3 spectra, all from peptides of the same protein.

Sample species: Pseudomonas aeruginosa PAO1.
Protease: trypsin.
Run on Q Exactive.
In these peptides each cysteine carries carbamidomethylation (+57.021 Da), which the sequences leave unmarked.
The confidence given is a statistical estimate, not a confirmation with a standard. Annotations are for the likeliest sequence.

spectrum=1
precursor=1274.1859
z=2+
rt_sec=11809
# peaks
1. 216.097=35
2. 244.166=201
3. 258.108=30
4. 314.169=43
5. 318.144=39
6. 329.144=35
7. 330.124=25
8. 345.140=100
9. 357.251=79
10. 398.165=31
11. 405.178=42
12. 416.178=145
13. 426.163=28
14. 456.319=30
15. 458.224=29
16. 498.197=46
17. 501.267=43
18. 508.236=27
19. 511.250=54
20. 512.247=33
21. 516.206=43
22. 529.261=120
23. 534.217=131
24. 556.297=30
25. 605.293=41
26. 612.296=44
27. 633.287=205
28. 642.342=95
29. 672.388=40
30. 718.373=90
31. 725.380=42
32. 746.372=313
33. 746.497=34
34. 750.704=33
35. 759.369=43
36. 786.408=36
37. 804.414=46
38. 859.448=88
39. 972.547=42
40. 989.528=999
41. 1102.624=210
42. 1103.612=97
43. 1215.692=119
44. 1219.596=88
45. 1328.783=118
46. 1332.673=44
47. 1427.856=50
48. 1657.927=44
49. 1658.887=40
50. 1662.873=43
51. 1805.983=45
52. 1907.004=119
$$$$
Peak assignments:
mz,ion
216.097,internal-SQ
244.166,y2
258.108,internal-QE
314.169,internal-EAL
318.144,internal-PGY
329.144,internal-QEA
345.140,internal-SQE
357.251,y3
405.178,internal-PGYS
416.178,internal-SQEA
456.319,y4
458.224,b4
501.267,a5
511.250,b5-H2O
529.261,b5
534.217,internal-PGYSE
633.287,internal-PGYSEV
642.342,b6
672.388,y6
725.380,b7-H2O
989.528,y9
1102.624,y10
1215.692,y11
1219.596,b11
1328.783,y12
1332.673,b12
1427.856,y13
1657.927,y15
Peptide: ISQEALTFDDVLLIPGYSEVLPK 0.99

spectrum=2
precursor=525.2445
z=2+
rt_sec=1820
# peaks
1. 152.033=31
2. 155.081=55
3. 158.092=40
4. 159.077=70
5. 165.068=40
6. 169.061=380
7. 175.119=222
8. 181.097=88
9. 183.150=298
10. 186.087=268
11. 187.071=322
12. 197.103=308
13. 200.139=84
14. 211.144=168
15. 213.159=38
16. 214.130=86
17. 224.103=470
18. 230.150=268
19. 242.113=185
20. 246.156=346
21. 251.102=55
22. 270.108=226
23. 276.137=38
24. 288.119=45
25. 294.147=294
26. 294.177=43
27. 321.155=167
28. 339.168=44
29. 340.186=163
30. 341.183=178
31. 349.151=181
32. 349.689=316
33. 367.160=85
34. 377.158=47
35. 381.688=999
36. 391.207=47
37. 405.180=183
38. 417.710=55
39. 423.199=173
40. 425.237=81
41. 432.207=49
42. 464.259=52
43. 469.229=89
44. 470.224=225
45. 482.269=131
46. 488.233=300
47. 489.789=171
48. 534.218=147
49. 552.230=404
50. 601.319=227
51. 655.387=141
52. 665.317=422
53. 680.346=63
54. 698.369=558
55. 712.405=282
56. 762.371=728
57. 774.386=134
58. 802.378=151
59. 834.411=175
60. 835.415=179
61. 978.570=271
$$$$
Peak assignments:
mz,ion
159.077,a2
169.061,b2-H2O
187.071,b2
230.150,y2-CH4SO
270.108,b3-H2O
276.137,y2-H2O
288.119,b3
294.147,y2
340.186,internal-PLE
349.689,y6-CH4SO^2
367.160,b4-H2O
381.688,y6^2
405.180,y3-H2O
423.199,y3
432.207,y7^2
469.229,internal-PLEE
488.233,y4-CH4SO
534.218,y4-H2O
552.230,y4
601.319,y5-CH4SO
665.317,y5
698.369,y6-CH4SO
762.371,y6
Peptide: EGTPLEEM(+15.99)K 0.99

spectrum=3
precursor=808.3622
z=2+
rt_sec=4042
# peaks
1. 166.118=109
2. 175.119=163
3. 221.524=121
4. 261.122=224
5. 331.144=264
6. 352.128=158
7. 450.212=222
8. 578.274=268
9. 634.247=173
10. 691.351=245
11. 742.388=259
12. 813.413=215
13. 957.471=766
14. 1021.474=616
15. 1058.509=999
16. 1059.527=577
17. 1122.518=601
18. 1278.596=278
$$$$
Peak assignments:
mz,ion
175.119,y1
331.144,b4
450.212,y3
578.274,y4
691.351,y5
742.388,y6-CH4SO
957.471,y9-CH4SO
1021.474,y9
1122.518,y10
Peptide: AAMGYTGSADIQQM(+15.99)R 0.99

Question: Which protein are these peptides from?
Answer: Inosine-5'-monophosphate dehydrogenase (guaB, Q9HXM5).

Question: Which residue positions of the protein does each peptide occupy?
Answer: ISQEALTFDDVLLIPGYSEVLPK (4-26), EGTPLEEMK (163-171), AAMGYTGSADIQQMR (442-456).

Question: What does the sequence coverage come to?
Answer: 10% coverage, from 47 of 489 residues.